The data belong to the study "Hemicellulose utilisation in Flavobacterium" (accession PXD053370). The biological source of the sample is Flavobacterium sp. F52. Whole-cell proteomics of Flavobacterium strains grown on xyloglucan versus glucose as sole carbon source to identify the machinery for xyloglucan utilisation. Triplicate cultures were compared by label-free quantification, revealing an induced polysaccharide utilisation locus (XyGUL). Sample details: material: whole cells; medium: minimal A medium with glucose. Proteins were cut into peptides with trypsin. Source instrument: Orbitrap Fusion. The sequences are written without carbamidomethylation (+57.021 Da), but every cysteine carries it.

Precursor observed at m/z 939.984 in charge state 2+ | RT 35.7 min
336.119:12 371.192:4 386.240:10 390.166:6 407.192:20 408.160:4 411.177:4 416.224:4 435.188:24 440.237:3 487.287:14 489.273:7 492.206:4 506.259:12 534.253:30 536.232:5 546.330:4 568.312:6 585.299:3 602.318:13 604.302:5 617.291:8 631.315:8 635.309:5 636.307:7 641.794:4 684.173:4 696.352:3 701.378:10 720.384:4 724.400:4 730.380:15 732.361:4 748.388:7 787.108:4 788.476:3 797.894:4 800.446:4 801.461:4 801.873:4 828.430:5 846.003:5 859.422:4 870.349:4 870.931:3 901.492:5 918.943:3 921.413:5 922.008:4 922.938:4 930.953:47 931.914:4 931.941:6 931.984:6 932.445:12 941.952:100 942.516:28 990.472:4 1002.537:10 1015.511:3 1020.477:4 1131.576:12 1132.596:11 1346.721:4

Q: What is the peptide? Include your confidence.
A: YGDVVTIETTVVDTPAAK [99%]

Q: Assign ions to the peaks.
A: 386.240 = y4 | 487.287 = y5 | 602.318 = y6 | 701.378 = y7 | 800.446 = y8 | 901.492 = y9 | 1002.537 = y10 | 1131.576 = y11 | 336.119 = b3 | 435.188 = b4 | 534.253 = b5 | 635.309 = b6 | 748.388 = b7 | 585.299 = y6-NH3 | 617.291 = b6-H2O | 730.380 = b7-H2O | 859.422 = b8-H2O | 407.192 = a4 | 506.259 = a5 | 371.192 = GDVV internal